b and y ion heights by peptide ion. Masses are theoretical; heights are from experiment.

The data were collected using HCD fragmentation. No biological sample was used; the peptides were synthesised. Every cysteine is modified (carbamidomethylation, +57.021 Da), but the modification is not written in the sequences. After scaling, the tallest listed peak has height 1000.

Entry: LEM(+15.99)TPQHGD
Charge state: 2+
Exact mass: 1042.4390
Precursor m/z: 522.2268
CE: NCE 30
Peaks
m/z 930.36 I 220 <y8>
m/z 801.32 I 800 <y7>
m/z 716.33 I 50 <b6>
m/z 654.28 I 510 <y6>
m/z 553.24 I 1000 <y5>
m/z 491.22 I 70 <b4>
m/z 465.68 I 80 <y8^2+>
m/z 456.18 I 70 <y4>
m/z 427.20 I 40 <b7^2+>
m/z 401.16 I 110 <y7^2+>
m/z 390.17 I 180 <b3>
m/z 328.13 I 390 <y3>
m/z 277.12 I 30 <y5^2+>
m/z 243.13 I 580 <b2>
m/z 191.07 I 50 <y2>
END

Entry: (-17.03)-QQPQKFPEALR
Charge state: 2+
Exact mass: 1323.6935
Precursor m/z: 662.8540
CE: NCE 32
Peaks
m/z 1085.61 I 130 <y9>
m/z 988.56 I 90 <y8>
m/z 966.47 I 10 <b8>
m/z 860.50 I 400 <y7>
m/z 740.37 I 200 <b6>
m/z 732.40 I 780 <y6>
m/z 593.30 I 20 <b5>
m/z 585.34 I 1000 <y5>
m/z 543.31 I 750 <y9^2+>
m/z 494.78 I 30 <y8^2+>
m/z 488.28 I 30 <y4>
m/z 465.21 I 20 <b4>
m/z 430.75 I 40 <y7^2+>
m/z 359.24 I 120 <y3>
m/z 337.15 I 50 <b3>
m/z 288.20 I 20 <y2>
m/z 240.10 I 100 <b2>
m/z 175.12 I 130 <y1>
END

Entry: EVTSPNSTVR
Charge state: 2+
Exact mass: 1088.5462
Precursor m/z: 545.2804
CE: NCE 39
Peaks
m/z 861.44 I 730 <y8>
m/z 760.39 I 420 <y7>
m/z 673.36 I 1000 <y6>
m/z 576.31 I 250 <y5>
m/z 462.27 I 160 <y4>
m/z 380.70 I 20 <y7^2+>
m/z 375.24 I 60 <y3>
m/z 337.19 I 260 <y6^2+>
m/z 330.17 I 20 <b3>
m/z 274.19 I 50 <y2>
m/z 229.12 I 160 <b2>
m/z 175.12 I 180 <y1>
END

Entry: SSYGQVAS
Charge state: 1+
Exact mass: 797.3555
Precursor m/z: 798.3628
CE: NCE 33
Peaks
m/z 693.32 I 111 <b7>
m/z 622.28 I 619 <b6>
m/z 523.21 I 1000 <b5>
m/z 395.16 I 889 <b4>
m/z 338.13 I 333 <b3>
m/z 276.16 I 95 <y3>
m/z 177.09 I 159 <y2>
m/z 175.07 I 95 <b2>
END

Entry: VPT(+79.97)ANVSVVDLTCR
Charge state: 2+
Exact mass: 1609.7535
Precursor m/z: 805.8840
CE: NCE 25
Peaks
m/z 1414.64 I 70 <y12>
m/z 1233.63 I 190 <y11>
m/z 1175.57 I 60 <b11>
m/z 1162.59 I 300 <y10>
m/z 1062.49 I 130 <b10>
m/z 1048.55 I 330 <y9>
m/z 949.48 I 1000 <y8>
m/z 947.46 I 110 <b9>
m/z 862.45 I 180 <y7>
m/z 848.39 I 70 <b8>
m/z 763.38 I 460 <y6>
m/z 756.35 I 930 <y13^2+>
m/z 749.32 I 110 <b7>
m/z 664.31 I 320 <y5>
m/z 662.29 I 370 <b6>
m/z 563.22 I 280 <b5>
m/z 549.28 I 290 <y4>
m/z 449.18 I 120 <b4>
m/z 436.20 I 120 <y3>
m/z 378.14 I 100 <b3>
m/z 335.15 I 40 <y2>
m/z 197.13 I 130 <b2>
m/z 175.12 I 50 <y1>
END

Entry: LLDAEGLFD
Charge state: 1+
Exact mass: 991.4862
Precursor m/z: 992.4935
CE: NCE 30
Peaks
m/z 859.46 I 54 <b8>
m/z 712.39 I 283 <b7>
m/z 599.30 I 1000 <b6>
m/z 580.26 I 87 <y5>
m/z 542.28 I 207 <b5>
m/z 413.24 I 380 <b4>
m/z 342.20 I 957 <b3>
m/z 281.11 I 587 <y2>
m/z 227.18 I 337 <b2>
END

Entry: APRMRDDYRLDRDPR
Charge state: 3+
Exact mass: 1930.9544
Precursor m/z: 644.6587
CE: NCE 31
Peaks
m/z 842.39 I 40 <b7>
m/z 830.90 I 250 <b13^2+>
m/z 804.39 I 20 <y12^2+>
m/z 773.39 I 50 <b12^2+>
m/z 727.37 I 70 <b6>
m/z 695.34 I 50 <b11^2+>
m/z 612.34 I 10 <b5>
m/z 603.30 I 60 <y9^2+>
m/z 545.79 I 80 <y8^2+>
m/z 543.30 I 20 <y4>
m/z 272.17 I 1000 <y2>
m/z 175.12 I 50 <y1>
END

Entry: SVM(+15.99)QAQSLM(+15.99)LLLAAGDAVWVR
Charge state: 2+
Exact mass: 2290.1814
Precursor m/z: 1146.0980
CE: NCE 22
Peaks
m/z 1831.93 I 130 <b18>
m/z 1758.96 I 120 <y16>
m/z 1630.90 I 240 <y15>
m/z 1430.78 I 330 <y13>
m/z 1418.74 I 310 <b13>
m/z 1347.70 I 370 <b12>
m/z 1283.75 I 300 <y12>
m/z 1234.62 I 380 <b11>
m/z 1170.66 I 340 <y11>
m/z 1121.53 I 120 <b10>
m/z 1057.58 I 690 <y10>
m/z 1053.05 I 80 <y19^2+>
m/z 944.49 I 1000 <y9>
m/z 873.46 I 730 <y8>
m/z 802.42 I 720 <y7>
m/z 661.30 I 220 <b6>
m/z 630.37 I 90 <y5>
m/z 559.34 I 140 <y4>
m/z 533.24 I 300 <b5>
m/z 460.27 I 680 <y3>
m/z 334.14 I 70 <b3>
m/z 274.19 I 110 <y2>
m/z 175.12 I 290 <y1>
END

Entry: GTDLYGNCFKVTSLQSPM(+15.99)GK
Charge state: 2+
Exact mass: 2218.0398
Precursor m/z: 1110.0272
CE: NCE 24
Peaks
m/z 1771.83 I 333 <b16>
m/z 1684.80 I 267 <b15>
m/z 1669.80 I 200 <y15>
m/z 1556.74 I 200 <b14>
m/z 1498.74 I 133 <y13>
m/z 1443.66 I 133 <b13>
m/z 1356.63 I 200 <b12>
m/z 1338.71 I 133 <y12>
m/z 1255.58 I 267 <b11>
m/z 1191.64 I 133 <y11>
m/z 1156.51 I 200 <b10>
m/z 1063.55 I 200 <y10>
m/z 973.48 I 600 <y17^2+>
m/z 964.48 I 467 <y9>
m/z 916.94 I 267 <y16^2+>
m/z 881.35 I 133 <b8>
m/z 863.43 I 267 <y8>
m/z 835.41 I 333 <y15^2+>
m/z 776.40 I 133 <y7>
m/z 663.31 I 333 <y6>
m/z 550.25 I 200 <b5>
m/z 535.25 I 533 <y5>
m/z 448.22 I 1000 <y4>
m/z 387.19 I 200 <b4>
m/z 274.10 I 133 <b3>
END

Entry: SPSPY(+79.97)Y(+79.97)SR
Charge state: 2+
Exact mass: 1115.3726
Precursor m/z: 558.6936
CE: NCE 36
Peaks
m/z 942.27 I 30 <b7>
m/z 932.30 I 270 <y6>
m/z 845.26 I 450 <y5>
m/z 748.21 I 140 <y4>
m/z 515.18 I 60 <y7^2+>
m/z 505.18 I 70 <y3>
m/z 466.65 I 100 <y6^2+>
m/z 423.14 I 1000 <y5^2+>
m/z 272.12 I 70 <b3>
m/z 262.15 I 50 <y2>
m/z 185.09 I 290 <b2>
m/z 175.12 I 80 <y1>
END

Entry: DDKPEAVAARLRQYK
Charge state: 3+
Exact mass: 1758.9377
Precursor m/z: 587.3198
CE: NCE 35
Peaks
m/z 765.45 I 30 <y13^2+>
m/z 701.40 I 1000 <y12^2+>
m/z 652.88 I 80 <y11^2+>
m/z 588.35 I 110 <y10^2+>
m/z 552.84 I 10 <y9^2+>
m/z 231.06 I 10 <b2>
m/z 147.11 I 30 <y1>
END

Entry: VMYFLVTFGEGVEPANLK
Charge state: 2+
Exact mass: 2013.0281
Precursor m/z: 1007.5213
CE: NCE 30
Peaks
m/z 1473.79 I 50 <y14>
m/z 1360.71 I 250 <y13>
m/z 1261.64 I 600 <y12>
m/z 1160.59 I 310 <y11>
m/z 1013.53 I 500 <y10>
m/z 956.50 I 90 <y9>
m/z 827.46 I 310 <y8>
m/z 753.40 I 50 <b6>
m/z 671.37 I 240 <y6>
m/z 654.33 I 250 <b5>
m/z 542.33 I 1000 <y5>
m/z 541.25 I 140 <b4>
m/z 507.27 I 30 <y10^2+>
m/z 394.18 I 280 <b3>
m/z 374.24 I 140 <y3>
m/z 260.20 I 40 <y2>
m/z 231.12 I 260 <b2>
m/z 147.11 I 60 <y1>
END

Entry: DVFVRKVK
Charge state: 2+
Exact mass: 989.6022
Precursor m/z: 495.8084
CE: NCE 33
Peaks
m/z 844.50 I 218 <b7>
m/z 776.51 I 1000 <y6>
m/z 745.44 I 321 <b6>
m/z 629.45 I 308 <y5>
m/z 617.34 I 38 <b5>
m/z 530.38 I 128 <y4>
m/z 438.29 I 218 <y7^2+>
m/z 422.76 I 103 <b7^2+>
m/z 388.76 I 333 <y6^2+>
m/z 374.28 I 13 <y3>
m/z 362.17 I 77 <b3>
m/z 315.23 I 26 <y5^2+>
m/z 246.18 I 77 <y2>
m/z 215.10 I 256 <b2>
m/z 147.11 I 423 <y1>
END

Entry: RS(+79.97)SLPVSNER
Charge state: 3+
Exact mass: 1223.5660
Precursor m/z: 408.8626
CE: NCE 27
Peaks
m/z 720.34 I 40 <b6>
m/z 701.36 I 200 <y6>
m/z 604.30 I 300 <y5>
m/z 524.22 I 910 <b4>
m/z 505.24 I 1000 <y4>
m/z 418.20 I 90 <y3>
m/z 411.14 I 50 <b3>
m/z 351.18 I 220 <y6^2+>
m/z 324.11 I 30 <b2>
m/z 311.14 I 30 <b5^2+>
m/z 304.16 I 30 <y2>
m/z 262.62 I 10 <b4^2+>
m/z 253.12 I 20 <y4^2+>
m/z 175.12 I 100 <y1>
END